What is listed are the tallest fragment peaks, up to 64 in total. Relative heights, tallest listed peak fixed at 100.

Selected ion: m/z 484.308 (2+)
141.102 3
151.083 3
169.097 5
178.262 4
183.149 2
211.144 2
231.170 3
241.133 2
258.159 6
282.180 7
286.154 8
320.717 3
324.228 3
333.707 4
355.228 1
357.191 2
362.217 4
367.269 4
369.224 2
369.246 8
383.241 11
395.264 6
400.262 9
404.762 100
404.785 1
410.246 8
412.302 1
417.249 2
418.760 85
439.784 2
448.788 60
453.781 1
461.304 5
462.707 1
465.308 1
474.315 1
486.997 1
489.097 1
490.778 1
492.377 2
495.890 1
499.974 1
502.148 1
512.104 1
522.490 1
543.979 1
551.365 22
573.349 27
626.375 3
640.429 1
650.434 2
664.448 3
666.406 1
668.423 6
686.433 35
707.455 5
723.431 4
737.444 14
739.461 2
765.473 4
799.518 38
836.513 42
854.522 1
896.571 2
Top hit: APLLRWVL 99%
Calculated mass: 966.6015 Da
Intensity explained: 67%
Bond coverage: 7 of 7
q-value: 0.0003
Protein: Heme oxygenase 1 (HMOX1, P09601)
Position in protein: 265-272
Organism: Homo sapiens
Neutral mass: 966.601 Da
Stretches of unproven order: none
Identified fragments:
* 418.760 = b7++
* 448.788 = y7++
* 836.513 = b7
* 799.518 = y6
* 686.433 = y5
* 573.349 = y4
* 551.365 = b5
* 737.444 = b6
* 400.262 = y6++
* 286.154 = int. WV
* 410.246 = b7-NH3++
* 282.180 = b3
* 395.264 = b4
* 258.159 = int. WV-CO
* 169.097 = b2
* 367.269 = a4
* 765.473 = int. PLLRWV
* 231.170 = y2
* 324.228 = int. PLL
* 141.102 = a2
* 417.249 = y3
* 211.144 = int. PL
* 183.149 = int. PL-CO
* 369.224 = b6++
* 896.571 = y7
* 666.406 = int. PLLRW

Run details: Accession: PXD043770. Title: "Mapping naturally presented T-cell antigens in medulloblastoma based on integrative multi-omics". Organism(s): Homo sapiens. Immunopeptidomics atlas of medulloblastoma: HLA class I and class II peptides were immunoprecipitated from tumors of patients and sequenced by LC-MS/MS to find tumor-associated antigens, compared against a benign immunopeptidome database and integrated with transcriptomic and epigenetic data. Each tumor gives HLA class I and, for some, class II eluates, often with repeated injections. The sample: material: brain tumor tissue; clinical group: medulloblastoma; extract: HLA class I immunoprecipitation (W6/32). These peptides were analyzed without prior protease digestion. The measurements used Orbitrap Fusion Lumos as the mass spectrometer and CID for fragmentation.